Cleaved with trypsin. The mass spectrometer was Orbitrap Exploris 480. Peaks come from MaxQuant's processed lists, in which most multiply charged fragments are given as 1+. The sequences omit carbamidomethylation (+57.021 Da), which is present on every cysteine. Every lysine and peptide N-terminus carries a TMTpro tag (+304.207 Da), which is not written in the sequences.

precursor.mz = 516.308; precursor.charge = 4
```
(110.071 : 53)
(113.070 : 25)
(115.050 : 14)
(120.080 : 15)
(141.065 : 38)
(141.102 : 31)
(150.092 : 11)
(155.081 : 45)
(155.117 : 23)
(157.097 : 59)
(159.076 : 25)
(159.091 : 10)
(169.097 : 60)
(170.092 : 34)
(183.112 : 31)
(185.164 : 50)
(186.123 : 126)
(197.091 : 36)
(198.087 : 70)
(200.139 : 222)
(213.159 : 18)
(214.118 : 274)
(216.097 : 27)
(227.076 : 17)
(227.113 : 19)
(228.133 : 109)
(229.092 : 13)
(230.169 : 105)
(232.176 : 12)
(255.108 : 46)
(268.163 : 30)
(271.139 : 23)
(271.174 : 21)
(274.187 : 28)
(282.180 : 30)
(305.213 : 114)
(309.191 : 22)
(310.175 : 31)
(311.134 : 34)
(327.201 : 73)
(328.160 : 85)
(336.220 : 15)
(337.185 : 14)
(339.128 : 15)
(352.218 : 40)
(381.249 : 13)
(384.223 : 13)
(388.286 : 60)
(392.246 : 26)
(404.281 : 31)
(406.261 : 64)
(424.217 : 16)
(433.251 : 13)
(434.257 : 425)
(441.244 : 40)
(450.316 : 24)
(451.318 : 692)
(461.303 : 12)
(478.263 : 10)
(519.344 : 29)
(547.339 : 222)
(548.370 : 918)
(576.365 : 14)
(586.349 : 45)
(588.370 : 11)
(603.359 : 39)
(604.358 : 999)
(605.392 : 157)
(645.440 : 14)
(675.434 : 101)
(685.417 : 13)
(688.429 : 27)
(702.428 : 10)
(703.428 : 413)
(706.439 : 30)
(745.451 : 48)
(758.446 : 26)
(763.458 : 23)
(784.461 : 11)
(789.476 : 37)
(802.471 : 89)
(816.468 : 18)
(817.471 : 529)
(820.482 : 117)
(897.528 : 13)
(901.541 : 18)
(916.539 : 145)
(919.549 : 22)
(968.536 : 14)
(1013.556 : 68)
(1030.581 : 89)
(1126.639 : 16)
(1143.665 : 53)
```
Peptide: ELGVNVNLVGGTGPK [confident]
Molecular formula: C79[13C]14H158N20[15N]4O27; Calculated mass: 2061.2079 Da; Matched intensity: 86%; Backbone bonds with an ion: 14 of 14; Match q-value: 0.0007
Fragment matches:
b3 604.358
y2 548.370
y1 451.318
b5 817.471
b1 434.257
b4 703.428
VN internal 214.118
b2 547.339
NL-28 internal 200.139
y3 605.392
b6 916.539
VN-28 internal 186.123
y6 820.482
intact tag 305.213
NL internal 228.133
a4 675.434
y6-18 802.471
b7 1030.581
NVN internal 328.160
VNL internal 327.201
GGT-18 internal 198.087
b7-17 1013.556
a1 406.261
GV internal 157.097
b8 1143.665
LV-28 internal 185.164
y5-18 745.451
b3-18 586.349
GP internal 155.081
NVNL internal 441.244
GT-18 internal 141.065
a5 789.476
y4 706.439
a2 519.344
y4-18 688.429
GGT internal 216.097
y13^2+ 758.446
GT internal 159.076
GVN internal 271.139
y5 763.458
y7 919.549
LV internal 213.159
y7-18 901.541
b8-17 1126.639
a3 576.365
GG internal 115.050
b4-18 685.417
LGVN internal 384.223
y3-17 588.370